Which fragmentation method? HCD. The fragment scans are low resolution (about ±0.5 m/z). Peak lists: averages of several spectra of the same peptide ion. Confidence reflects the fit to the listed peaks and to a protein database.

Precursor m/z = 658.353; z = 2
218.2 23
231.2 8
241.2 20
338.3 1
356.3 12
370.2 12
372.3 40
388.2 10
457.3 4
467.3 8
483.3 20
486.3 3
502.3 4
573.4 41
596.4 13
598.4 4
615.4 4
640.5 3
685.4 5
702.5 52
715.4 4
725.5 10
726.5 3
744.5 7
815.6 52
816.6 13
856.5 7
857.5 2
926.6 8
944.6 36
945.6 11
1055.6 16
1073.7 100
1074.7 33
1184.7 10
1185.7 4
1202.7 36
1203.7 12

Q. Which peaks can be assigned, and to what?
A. 218.2: y2, 573.4: y5, 702.5: y6, 815.6: y7, 944.6: y8, 1073.7: y9, 1202.7: y10, 372.3: b3, 856.5: b7, 685.4: y6-NH3, 926.6: y8-H2O, 1055.6: y9-H2O, 1184.7: y10-H2O, 483.3: b4-H2O, 596.4: b5-H2O, 725.5: b6-H2O, 715.4: a6, 726.5: b6-H2O 13C, 816.6: y7 13C, 857.5: b7 13C, 945.6: y8 13C, 1074.7: y9 13C, 1203.7: y10 13C

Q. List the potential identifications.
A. {"IEEELELEIAK": "high"}